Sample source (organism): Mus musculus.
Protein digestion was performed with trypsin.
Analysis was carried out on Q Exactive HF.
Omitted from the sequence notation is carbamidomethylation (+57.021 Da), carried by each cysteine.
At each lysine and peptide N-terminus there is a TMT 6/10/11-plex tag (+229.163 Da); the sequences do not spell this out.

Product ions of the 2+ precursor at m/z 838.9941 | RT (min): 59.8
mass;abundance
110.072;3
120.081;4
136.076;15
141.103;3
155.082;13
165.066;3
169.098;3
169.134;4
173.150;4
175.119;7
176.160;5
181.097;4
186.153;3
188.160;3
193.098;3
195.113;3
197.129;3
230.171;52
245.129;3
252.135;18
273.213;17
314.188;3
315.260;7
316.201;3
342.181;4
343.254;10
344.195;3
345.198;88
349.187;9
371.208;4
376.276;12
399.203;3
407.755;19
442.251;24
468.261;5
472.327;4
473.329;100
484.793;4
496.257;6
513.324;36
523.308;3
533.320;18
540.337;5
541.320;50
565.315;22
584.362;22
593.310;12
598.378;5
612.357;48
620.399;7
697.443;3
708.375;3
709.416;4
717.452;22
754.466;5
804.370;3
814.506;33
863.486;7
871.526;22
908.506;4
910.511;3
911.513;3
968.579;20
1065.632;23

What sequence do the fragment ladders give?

With a charge of 2+, the precursor at m/z 838.9941 amounts to 1675.974 Da as a neutral molecule.

y ladder, starting at 19.018 for water plus a proton, read from the C-terminus:
y1 376.276: +357.258 = K(+229.16)
y2 473.329: +97.053 = P
y3 620.399: +147.070 = F
y4 717.452: +97.053 = P
y5 814.506: +97.054 = P
y6 871.526: +57.020 = G
y7 968.579: +97.053 = P
y8 1065.632: +97.053 = P
From the last y ion to the whole peptide (MH+): 611.35 = a stretch of undetermined residues

b series (read from the N-terminus; start 1.007, a proton):
b1 345.198: +344.191 = D with the terminal +229.16
b2 442.251: +97.053 = P
b3 541.320: +99.069 = V
b4 612.357: +71.037 = A
b5 709.416: +97.059 = P
b7 863.486: +154.070 = a gap, perhaps G + P

DPVAPPGPPFPK matches; calculated mass 1675.970 Da.

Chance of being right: 99%
Assignments:
| m/z | ion |
|---|---|
| 473.329 | y2 |
| 345.198 | b1 |
| 230.171 | intact tag |
| 541.320 | b3 |
| 612.357 | b4 |
| 513.324 | a3 |
| 814.506 | y5 |
| 442.251 | b2 |
| 1065.632 | y8 |
| 717.452 | y4 |
| 871.526 | y6 |
| 584.362 | a4 |
| 968.579 | y7 |
| 533.320 | y8(2+) |
| 252.135 | internal PPG |
| 155.082 | internal PG |
| 593.310 | internal PPGPPF |
| 376.276 | y1 |
| 349.187 | internal PPGP |
| 620.399 | y3 |
| 863.486 | b7 |
| 496.257 | internal PGPPF |
| 342.181 | internal PPF |
| 120.081 | imm F |
| 169.134 | internal PV-CO |
| 484.793 | y7(2+) |
| 709.416 | b5 |
| 141.103 | internal AP-CO |
| 195.113 | internal PP |
| 169.098 | internal AP |
| 245.129 | internal PF |
| 523.308 | b3-H2O |
| 399.203 | internal GPPF |
| 197.129 | internal PV |